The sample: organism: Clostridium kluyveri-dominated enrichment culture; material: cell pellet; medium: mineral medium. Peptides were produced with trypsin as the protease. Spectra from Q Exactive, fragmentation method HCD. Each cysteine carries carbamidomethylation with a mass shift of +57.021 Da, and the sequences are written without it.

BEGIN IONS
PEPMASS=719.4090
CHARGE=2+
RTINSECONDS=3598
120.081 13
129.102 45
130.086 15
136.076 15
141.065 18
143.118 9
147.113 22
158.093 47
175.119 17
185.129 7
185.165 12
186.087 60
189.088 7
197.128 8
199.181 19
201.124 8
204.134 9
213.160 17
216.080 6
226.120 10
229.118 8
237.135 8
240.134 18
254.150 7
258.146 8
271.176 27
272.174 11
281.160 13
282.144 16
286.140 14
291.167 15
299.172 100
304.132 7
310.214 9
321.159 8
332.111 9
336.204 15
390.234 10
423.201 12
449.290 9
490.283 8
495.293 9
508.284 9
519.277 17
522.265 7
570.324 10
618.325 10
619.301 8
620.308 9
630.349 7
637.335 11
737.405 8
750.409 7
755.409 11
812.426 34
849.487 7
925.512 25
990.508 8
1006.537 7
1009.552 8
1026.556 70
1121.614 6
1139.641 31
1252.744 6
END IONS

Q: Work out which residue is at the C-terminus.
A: Lysine (K)

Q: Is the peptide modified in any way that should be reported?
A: No, none.

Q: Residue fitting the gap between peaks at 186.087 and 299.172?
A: For a gap of 113.085, the match is leucine or isoleucine (L/I), with residue mass 113.084.

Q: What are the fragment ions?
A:
b(3): 299.172
y(10): 1026.556
b(2): 186.087
a(2): 158.093
y(1)-H2O: 129.102
y(8): 812.426
y(11): 1139.641
a(3): 271.176
y(9): 925.512
y(1): 147.113
y(5): 519.277
b(3)-NH3: 282.144
y(1)-NH3: 130.086
y(3): 291.167
b(3)-H2O: 281.160
GHVE internal: 423.201
y(7): 755.409
y(11)^2: 570.324
y(4): 390.234
b(5)-H2O: 495.293
y(2): 204.134
VE internal: 229.118
VE-CO internal: 201.124
HV internal: 237.135
AL internal: 185.129

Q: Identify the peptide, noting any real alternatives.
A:
* NALITIGHVEVSGK (confidence 0.99)